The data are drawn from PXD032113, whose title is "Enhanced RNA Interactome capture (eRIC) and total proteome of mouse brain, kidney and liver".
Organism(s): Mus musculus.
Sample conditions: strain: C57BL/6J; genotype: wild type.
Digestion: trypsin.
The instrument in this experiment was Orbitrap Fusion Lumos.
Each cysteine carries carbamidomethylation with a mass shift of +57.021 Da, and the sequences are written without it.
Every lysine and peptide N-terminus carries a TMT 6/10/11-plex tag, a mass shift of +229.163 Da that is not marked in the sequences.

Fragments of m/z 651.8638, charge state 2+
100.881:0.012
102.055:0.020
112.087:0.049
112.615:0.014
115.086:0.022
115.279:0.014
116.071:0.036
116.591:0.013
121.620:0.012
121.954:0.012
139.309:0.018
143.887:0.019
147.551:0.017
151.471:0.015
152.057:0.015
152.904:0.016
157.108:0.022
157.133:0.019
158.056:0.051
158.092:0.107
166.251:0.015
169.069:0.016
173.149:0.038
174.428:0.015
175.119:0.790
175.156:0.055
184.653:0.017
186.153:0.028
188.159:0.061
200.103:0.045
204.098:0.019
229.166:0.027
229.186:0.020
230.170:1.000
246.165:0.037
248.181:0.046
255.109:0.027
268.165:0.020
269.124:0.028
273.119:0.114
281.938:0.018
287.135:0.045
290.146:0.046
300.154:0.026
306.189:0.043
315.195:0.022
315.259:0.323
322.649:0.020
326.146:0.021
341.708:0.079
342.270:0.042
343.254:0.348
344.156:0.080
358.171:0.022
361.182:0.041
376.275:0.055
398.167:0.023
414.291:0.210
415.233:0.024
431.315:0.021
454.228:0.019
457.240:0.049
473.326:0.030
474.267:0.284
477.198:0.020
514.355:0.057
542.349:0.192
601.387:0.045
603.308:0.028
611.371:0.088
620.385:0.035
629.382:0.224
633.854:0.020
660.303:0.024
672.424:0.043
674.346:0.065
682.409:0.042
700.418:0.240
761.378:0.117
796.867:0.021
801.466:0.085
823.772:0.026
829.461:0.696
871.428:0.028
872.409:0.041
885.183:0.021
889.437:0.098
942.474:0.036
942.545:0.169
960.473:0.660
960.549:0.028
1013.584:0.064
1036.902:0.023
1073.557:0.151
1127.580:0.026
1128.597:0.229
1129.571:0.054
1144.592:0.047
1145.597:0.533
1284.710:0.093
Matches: {"IAQSAELADR": "secure"}
Molecular formula: C52[13C]4H96N15[15N]O19 | Calculated mass: 1301.7142 Da | Mass error: -0.9 ppm | Intensity explained: 72% | Bond coverage: 9 of 9 | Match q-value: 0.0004 | From protein: Microtubule-actin cross-linking factor 1, isoforms 6/7 (Macf1, Q69ZZ9) | Species: Mus musculus | Stretches of unproven order: none
Peak labels: 102.055 is E immonium | 112.087 is R-17 immonium | 157.108 is y1-18 | 158.092 is y1-17 | 175.119 is y1 | 200.103 is int AQ | 230.170 is whole tag | 269.124 is int AQS-18 | 273.119 is y2-17 | 287.135 is int AQS | 290.146 is y2 | 300.154 is int LAD | 315.259 is a1 | 343.254 is b1 | 344.156 is y3-17 | 358.171 is int AQSA | 361.182 is y3 | 414.291 is b2 | 457.240 is y4-17 | 474.267 is y4 | 514.355 is a3 | 542.349 is b3 | 601.387 is a4 | 603.308 is y5 | 611.371 is b4-18 | 629.382 is b4 | 672.424 is a5 | 674.346 is y6 | 682.409 is b5-18 | 700.418 is b5 | 761.378 is y7 | 801.466 is a6 | 829.461 is b6 | 871.428 is y8-18 | 872.409 is y8-17 | 889.437 is y8 | 942.545 is b7 | 960.473 is y9 | 1013.584 is b8